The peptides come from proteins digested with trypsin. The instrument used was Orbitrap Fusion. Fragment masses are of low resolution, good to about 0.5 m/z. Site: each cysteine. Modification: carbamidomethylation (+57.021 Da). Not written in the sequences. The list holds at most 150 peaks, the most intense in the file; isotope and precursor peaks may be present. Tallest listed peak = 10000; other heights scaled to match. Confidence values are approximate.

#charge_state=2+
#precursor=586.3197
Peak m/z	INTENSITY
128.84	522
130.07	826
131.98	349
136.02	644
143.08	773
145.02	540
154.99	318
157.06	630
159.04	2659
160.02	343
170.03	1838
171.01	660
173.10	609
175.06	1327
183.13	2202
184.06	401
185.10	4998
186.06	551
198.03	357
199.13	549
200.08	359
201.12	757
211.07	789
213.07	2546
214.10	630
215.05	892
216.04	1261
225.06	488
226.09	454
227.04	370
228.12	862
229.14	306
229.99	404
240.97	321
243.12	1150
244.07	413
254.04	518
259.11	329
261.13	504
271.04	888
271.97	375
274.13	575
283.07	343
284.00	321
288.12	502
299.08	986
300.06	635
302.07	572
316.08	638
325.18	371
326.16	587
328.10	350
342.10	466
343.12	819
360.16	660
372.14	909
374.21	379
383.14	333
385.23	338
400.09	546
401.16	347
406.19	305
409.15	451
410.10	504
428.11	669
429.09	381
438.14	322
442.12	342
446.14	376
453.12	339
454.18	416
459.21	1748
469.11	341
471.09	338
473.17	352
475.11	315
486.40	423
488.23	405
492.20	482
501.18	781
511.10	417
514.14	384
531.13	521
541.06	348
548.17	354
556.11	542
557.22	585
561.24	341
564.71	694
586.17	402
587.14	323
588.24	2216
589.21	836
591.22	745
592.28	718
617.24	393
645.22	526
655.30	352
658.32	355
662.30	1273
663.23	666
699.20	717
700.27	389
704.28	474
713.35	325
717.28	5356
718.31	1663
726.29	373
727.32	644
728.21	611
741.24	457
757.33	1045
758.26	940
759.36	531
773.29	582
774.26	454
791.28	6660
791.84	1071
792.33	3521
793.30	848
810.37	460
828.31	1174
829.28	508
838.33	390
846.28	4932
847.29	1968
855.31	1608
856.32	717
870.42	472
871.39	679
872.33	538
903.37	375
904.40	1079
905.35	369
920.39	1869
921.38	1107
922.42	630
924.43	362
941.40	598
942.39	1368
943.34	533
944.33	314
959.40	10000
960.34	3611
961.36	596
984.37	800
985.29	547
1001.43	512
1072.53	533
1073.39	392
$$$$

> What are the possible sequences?
VILEEEVNAR (confidence 99%)

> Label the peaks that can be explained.
959.40: y8, 717.28: y6, 185.10: a2, 846.28: y7, 960.34: y8 iso1, 213.07: b2, 847.29: y7 iso1, 459.21: y4, 718.31: y6 iso1, 942.39: y8-NH3, 175.06: y1, 828.31: y7-H2O, 228.12: y2-H2O, 343.12: y3-NH3, 360.16: y3, 157.06: y1-H2O, 941.40: y8-H2O, 326.16: b3, 943.34: y8-NH3 iso1, 1072.53: y9, 342.10: y3-H2O, 1073.39: y9 iso1, 713.35: b6

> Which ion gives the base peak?
The m/z 959.40 peak is y8, meaning the last 8 residues (LEEEVNAR), charge 1+.

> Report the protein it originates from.
GatB/Yqey (Tery_0596, Q118N4), residues 32 to 41.

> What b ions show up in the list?
b2, b3 and b6.